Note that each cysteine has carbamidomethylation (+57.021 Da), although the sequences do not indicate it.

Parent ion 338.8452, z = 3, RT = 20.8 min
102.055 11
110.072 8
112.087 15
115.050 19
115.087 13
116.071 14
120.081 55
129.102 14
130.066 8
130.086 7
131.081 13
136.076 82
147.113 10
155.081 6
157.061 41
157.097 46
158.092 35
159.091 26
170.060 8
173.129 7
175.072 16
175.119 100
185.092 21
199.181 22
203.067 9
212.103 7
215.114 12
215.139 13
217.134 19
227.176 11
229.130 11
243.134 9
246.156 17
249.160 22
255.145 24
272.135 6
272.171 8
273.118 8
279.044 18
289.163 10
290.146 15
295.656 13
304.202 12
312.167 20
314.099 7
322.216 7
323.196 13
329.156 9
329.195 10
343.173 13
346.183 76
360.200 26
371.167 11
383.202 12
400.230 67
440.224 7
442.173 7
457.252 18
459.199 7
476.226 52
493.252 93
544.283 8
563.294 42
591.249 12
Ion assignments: y(1) +R = 175.12, y(2) +A = 246.16, y(3) +N = 360.20, y(4) +P = 457.25, y(4)++ = 229.13, y(5) +S = 544.28, b(2) +IL = 227.18, y(1)-NH3 = 158.09, y(3)-NH3 = 343.17, y(4)-NH3 = 440.22, a(2) = 199.18, E immonium = 102.06, R-NH3 immonium = 112.09
Possible peptides:
* ILEDSPNAR | 0.99
Chemical formula: C42H71N13O16; Calculated mass: 1013.5142 Da; Precursor error: -0.4 ppm; Explained intensity: 22%; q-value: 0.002; Neutral mass: 1013.514 Da

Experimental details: Taxonomy: Drosophila melanogaster. Experimental condition: extract: affinity pull-down. Peptides were generated by digestion with trypsin. The spectra come from Q Exactive, and fragmentation was by HCD.